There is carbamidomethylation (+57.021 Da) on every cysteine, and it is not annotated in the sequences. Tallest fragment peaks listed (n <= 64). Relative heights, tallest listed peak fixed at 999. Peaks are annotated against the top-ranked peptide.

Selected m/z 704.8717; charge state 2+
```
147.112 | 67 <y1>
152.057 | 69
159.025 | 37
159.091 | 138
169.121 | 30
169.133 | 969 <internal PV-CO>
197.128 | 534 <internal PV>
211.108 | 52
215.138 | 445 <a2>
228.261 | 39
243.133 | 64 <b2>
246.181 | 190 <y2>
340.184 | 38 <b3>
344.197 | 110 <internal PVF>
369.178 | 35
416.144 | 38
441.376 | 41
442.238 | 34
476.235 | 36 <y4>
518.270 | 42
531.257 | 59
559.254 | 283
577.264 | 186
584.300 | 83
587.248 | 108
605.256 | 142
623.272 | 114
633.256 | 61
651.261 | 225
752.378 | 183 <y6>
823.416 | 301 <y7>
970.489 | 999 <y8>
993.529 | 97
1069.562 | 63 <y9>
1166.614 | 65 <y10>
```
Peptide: ELPVFAYIDDVK (prob. 0.99)
Modified residues: none | Formula: C67H101N13O20 | Calculated mass: 1407.7286 Da | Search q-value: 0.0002 | Neutral mass: 1407.729 Da | Stretches of unproven order: E1-L2, Y7-I8

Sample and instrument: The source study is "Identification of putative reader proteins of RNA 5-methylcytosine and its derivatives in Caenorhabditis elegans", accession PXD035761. Derived from Caenorhabditis elegans. The sample: material: whole worm lysate, RNA bait pulldown; time: gravid adult; medium: NGM plates with E. coli HB101. Proteins were digested with trypsin. Which instrument? Q Exactive. Multiply charged fragments may be listed at their singly charged m/z, since the data were charge-deconvoluted.